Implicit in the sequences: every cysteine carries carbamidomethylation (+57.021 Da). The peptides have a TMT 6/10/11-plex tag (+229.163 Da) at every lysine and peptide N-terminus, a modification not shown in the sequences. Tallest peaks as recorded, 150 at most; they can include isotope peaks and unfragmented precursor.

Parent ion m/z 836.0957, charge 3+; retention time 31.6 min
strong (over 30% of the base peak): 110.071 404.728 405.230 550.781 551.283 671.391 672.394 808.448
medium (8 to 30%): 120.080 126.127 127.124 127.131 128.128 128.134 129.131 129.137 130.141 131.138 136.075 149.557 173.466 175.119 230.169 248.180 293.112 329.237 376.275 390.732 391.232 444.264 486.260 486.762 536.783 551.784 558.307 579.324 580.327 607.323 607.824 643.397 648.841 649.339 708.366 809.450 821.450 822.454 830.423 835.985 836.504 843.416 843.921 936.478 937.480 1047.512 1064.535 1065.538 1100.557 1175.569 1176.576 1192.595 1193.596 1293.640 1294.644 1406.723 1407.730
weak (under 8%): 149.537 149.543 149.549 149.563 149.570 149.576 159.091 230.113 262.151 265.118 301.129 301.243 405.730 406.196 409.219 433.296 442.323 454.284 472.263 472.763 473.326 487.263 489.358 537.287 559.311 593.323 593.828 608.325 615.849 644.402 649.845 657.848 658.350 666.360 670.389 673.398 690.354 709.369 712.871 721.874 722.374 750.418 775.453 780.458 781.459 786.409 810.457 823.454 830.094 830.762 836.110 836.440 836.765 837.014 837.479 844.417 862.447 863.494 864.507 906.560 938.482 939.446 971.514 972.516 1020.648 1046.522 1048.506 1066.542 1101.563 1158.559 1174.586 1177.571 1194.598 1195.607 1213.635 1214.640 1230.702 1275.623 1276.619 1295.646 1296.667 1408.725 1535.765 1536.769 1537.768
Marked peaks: imm H (110.071), imm F (120.080), reporter ion (126.127), reporter ion (127.124), reporter ion (127.131), reporter ion (128.128), reporter ion (128.134), reporter ion (129.131), reporter ion (129.137), reporter ion (130.141), reporter ion (131.138), imm Y (136.075), y1+ (175.119), internal TQ (230.113), tag ion (230.169), y2+ (262.151), internal YE-CO (265.118), internal YE (293.112), internal HY (301.129), a1+ (301.243), b1+ (329.237), b5++ (404.728), b5++ 13C (405.230), b5++ 13C2 (405.730), internal YEL (406.196), y3+ (409.219), b2+ (444.264), b6++ (486.260), b6++ 13C (486.762), b6++ 13C2 (487.263), b7++ (550.781), b7++ 13C (551.283), b7++ 13C2 (551.784), b3+ (558.307), b3+ 13C (559.311), y5+ (579.324), y5+ 13C (580.327), b8++ (607.323), b8++ 13C (607.824), b8++ 13C2 (608.325), a4+ (643.397), a4+ 13C (644.402), b9-H2O++ (648.841), b9-H2O++ 13C (649.339), b9-H2O++ 13C2 (649.845), b9++ (657.848), b9++ 13C (658.350), b4+ (671.391), b4+ 13C (672.394), b4+ 13C2 (673.398), y6-H2O+ (690.354), y6+ (708.366), y6+ 13C (709.369), b10-H2O++ (712.871), b10++ (721.874), b10++ 13C (722.374), a5+ (780.458), a5+ 13C (781.459), b5+ (808.448), b5+ 13C (809.450), b5+ 13C2 (810.457), y7+ (821.450), y7+ 13C (822.454), y7+ 13C2 (823.454), p-H2O+++ (830.094), p-NH3+++ (830.423), p-NH3+++ 13C (830.762), b12++ (843.416), b12++ 13C (843.921), b12++ 13C2 (844.417), y8+ (936.478), y8+ 13C (937.480), y8+ 13C2 (938.482), b6+ (971.514), b6+ 13C (972.516), y9-H2O+ (1046.522), y9-NH3+ (1047.512), y9-NH3+ 13C (1048.506), y9+ (1064.535), y9+ 13C (1065.538), y9+ 13C2 (1066.542), b7+ (1100.557), b7+ 13C (1101.563), y10-H2O+ (1174.586), y10-NH3+ (1175.569), y10-NH3+ 13C (1176.576), y10-NH3+ 13C2 (1177.571), y10+ (1192.595), y10+ 13C (1193.596), y10+ 13C2 (1194.598), y10+ 13C3 (1195.607), b8+ (1213.635), b8+ 13C (1214.640), y11-H2O+ (1275.623), y11-NH3+ (1276.619), y11+ (1293.640), y11+ 13C (1294.644), y11+ 13C2 (1295.646), b9-H2O+ (1296.667), y12+ (1406.723), y12+ 13C (1407.730), y12+ 13C2 (1408.725), y13+ (1535.765), y13+ 13C (1536.769), y13+ 13C2 (1537.768)
Call: VDNLHYELTQQDLEGLFSR
Probability: 99%
Modified residues: only the fixed ones
Molecular formula: C108[13C]4H173N28[15N]O36
Calculated monoisotopic mass: 2505.2703 Da
Error: -2.0 ppm
Share of listed intensity explained: 84%
Backbone bonds with an ion: 17 of 18
Protein: Putative RNA binding protein (CTHT_0067200, G0SGQ6)
Location: 95-113
Organism: Chaetomium thermophilum
Observed mass: 2505.265 Da

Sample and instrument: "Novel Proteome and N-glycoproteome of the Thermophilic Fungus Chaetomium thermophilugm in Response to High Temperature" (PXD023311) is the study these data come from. The origin of the sample is Thermochaetoides thermophila. The sample: strain: CGMCC 3.17990; material: mycelium; medium: CCM medium; time: 3 days growth; temperature: 30, 50 and 55 °C mixed in one TMT set; fraction: 8. The protein sample was treated with trypsin for digestion. Instrument: Q Exactive Plus; fragmentation: HCD.